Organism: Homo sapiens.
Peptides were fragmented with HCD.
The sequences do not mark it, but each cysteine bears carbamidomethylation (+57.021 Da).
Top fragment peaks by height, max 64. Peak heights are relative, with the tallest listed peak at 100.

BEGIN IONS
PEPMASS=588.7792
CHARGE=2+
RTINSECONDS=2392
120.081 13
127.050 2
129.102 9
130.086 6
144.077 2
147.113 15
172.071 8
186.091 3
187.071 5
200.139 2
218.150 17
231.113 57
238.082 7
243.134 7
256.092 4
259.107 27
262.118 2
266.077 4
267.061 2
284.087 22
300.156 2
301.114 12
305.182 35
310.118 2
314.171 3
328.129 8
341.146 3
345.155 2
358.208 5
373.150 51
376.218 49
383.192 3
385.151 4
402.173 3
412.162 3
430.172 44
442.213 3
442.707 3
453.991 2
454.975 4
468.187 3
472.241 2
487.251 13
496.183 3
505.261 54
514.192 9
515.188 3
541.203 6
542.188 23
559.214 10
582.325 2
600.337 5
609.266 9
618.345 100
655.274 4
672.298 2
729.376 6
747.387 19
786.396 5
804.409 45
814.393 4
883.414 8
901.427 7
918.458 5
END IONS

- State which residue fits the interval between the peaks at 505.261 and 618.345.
  The residue mass of leucine or isoleucine (L/I) is 113.084, which matches the gap of 113.084.

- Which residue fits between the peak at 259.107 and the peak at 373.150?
  Gap 114.043: asparagine (N), residue mass 114.043.

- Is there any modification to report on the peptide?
  Yes. Mods: cyclisation to pyroglutamate on the N-terminus.

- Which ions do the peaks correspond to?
  147.113: y_1 +K, 218.150: y_2 +A, 305.182: y_3 +S, 376.218: y_4 +A, 505.261: y_5 +E, 618.345: y_6 +L, 747.387: y_7 +E, 804.409: y_8 +G, 918.458: y_9 +N, 259.107: b_2 +(-17.03)-QF, 373.150: b_3 +N, 430.172: b_4 +G, 559.214: b_5 +E, 672.298: b_6 +L, 129.102: y_1-18, 130.086: y_1-17, 200.139: y_2-18, 358.208: y_4-18, 487.251: y_5-18, 600.337: y_6-18, 729.376: y_7-18, 786.396: y_8-18, 901.427: y_9-17, 412.162: b_4-18, 541.203: b_5-18, 542.188: b_5-17, 655.274: b_6-17, 231.113: a_2, 345.155: a_3, 144.077: internal NG-28, 172.071: internal NG, 187.071: internal GE, 243.134: internal EL, 262.118: internal FN, 300.156: internal GEL, 301.114: internal NGE, 314.171: internal LEA, 120.081: immonium F

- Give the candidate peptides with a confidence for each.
  (-17.03)-QFNGELEASAK
Assignment confidence: very high

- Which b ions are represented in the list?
  b2, b3, b4, b5 and b6.

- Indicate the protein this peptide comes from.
  Bcl-2-like protein 15 (BCL2L15, Q5TBC7), residues 63 to 73.